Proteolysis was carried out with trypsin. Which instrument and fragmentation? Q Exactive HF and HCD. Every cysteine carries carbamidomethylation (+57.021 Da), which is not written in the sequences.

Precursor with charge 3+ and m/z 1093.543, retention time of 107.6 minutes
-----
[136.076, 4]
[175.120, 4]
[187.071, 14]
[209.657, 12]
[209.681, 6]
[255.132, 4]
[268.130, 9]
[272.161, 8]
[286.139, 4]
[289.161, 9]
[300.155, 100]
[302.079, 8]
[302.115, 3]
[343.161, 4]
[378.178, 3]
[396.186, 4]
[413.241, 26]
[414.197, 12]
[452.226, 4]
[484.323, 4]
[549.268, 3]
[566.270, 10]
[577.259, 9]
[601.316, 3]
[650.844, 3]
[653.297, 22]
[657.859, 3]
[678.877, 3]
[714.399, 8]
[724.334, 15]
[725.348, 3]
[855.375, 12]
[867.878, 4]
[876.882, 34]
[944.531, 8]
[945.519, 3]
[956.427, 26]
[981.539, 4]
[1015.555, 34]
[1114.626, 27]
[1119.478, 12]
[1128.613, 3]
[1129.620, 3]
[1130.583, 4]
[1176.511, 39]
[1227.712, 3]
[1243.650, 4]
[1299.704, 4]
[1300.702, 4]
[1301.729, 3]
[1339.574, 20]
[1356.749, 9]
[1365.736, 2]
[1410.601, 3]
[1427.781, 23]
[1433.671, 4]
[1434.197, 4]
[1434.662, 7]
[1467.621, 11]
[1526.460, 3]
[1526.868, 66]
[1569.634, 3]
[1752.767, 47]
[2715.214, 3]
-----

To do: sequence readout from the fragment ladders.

The precursor has m/z 1093.543 and charge 3+, which gives a neutral mass of 3277.607 Da.

From the C-terminus, the y series, with water plus one proton (19.018) as its origin:
y1 175.120: +156.102 = R
y2 289.161: +114.041 = N
y3 452.226: +163.065 = Y
y4 566.270: +114.044 = N
y5 653.297: +87.027 = S
y6 724.334: +71.037 = A
y7 855.375: +131.041 = M
y8 956.427: +101.052 = T
y9 1119.478: +163.051 = Y
y10 1176.511: +57.033 = G
y11 1339.574: +163.063 = Y
y12 1410.601: +71.027 = A
y13 1467.621: +57.020 = G
y 1752.767: +285.146 = possibly E + R, or V + W
The gap from the last y ion to the whole peptide (MH+) is 1525.85, which corresponds to a gap of unknown composition

b ions, from the N-terminus, starting at a proton (1.007):
b 187.071: +186.064 = possibly W, or A + D, or E + G
b 300.155: +113.084 = L/I
b 413.241: +113.086 = L/I
b 1015.555: +602.314 = a gap of unknown composition
b 1130.583: +115.028 = D
b 1243.650: +113.067 = L/I
b 1356.749: +113.099 = L/I
b 1427.781: +71.032 = A
b 1526.868: +99.087 = V

The steps fix [186.064 Da]LL[602.314 Da]DLLAV[285.146 Da]GAYGYTMASNYNR, where a mass stands for residues that they leave open. L stands for leucine or isoleucine, which have the same mass.

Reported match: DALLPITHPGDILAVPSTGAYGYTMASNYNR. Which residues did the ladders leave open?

- DA: calculated 186.064, observed 186.064
- PITHPG: calculated 602.318, observed 602.314
- PST: calculated 285.132, observed 285.146
The peptide's calculated mass is 3277.608 Da.

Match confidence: 99%
Fragment annotation:
175.120  y1
289.161  y2
452.226  y3
566.270  y4
653.297  y5
724.334  y6
855.375  y7
956.427  y8
1119.478  y9
1176.511  y10
1339.574  y11
1410.601  y12
1467.621  y13
1752.767  y16
876.882  y16(2+)
1433.671  y27(2+)
187.071  b2
300.155  b3
413.241  b4
1015.555  b10
1130.583  b11
1243.650  b12
1356.749  b13
678.877  b13(2+)
1427.781  b14
714.399  b14(2+)
1526.868  b15
867.878  y16-18(2+)
272.161  a3
286.139  internal GDI
343.161  internal PSTG
414.197  internal PSTGA
577.259  internal PSTGAY
136.076  imm Y